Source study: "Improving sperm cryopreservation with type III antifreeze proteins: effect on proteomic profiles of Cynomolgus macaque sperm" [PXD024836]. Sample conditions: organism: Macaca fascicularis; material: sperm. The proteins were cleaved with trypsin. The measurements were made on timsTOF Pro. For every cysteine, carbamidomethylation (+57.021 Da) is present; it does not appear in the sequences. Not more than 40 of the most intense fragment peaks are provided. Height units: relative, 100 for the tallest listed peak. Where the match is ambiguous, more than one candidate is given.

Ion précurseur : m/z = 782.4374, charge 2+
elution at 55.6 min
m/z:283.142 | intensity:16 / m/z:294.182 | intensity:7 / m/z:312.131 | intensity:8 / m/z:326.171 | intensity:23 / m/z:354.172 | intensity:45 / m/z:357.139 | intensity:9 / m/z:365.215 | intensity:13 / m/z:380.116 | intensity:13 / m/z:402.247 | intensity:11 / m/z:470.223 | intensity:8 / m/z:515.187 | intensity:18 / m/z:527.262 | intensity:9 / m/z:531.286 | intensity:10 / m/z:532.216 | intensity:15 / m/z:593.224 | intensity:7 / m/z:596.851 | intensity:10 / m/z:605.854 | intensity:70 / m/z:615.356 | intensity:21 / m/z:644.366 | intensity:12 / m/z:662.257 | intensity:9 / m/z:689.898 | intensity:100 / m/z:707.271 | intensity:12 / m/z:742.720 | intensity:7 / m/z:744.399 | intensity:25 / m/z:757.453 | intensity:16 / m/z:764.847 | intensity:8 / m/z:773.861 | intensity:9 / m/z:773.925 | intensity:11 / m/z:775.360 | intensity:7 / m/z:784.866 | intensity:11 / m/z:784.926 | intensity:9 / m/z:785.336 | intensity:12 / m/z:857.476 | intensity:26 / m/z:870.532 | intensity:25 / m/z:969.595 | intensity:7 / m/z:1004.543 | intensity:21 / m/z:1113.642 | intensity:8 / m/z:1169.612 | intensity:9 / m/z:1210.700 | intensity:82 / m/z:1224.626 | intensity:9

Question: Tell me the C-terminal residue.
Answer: Arginine [R].

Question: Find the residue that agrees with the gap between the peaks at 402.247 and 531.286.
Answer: The gap comes to 129.039. The residue that fits is glutamate (E), residue mass 129.043.

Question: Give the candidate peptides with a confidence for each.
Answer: ANPAPGSVILLENLR
Certainty: 99%

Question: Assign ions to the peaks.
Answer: 283.142 b3+, 354.172 b4+, 402.247 y3+, 531.286 y4+, 596.851 y11-H2O++, 605.854 y11++, 644.366 y5+, 689.898 y13++, 757.453 y6+, 773.925 precursor-NH3++, 870.532 y7+, 969.595 y8+, 1113.642 y10+, 1210.700 y11+

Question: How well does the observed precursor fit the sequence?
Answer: The calculated m/z is 782.4463, so the error is -11.4 ppm.

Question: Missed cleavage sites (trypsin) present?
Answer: No, none.

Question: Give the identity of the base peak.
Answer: m/z 689.898 is assigned as y13++, that is, the last 13 residues (PAPGSVILLENLR), charge 2+.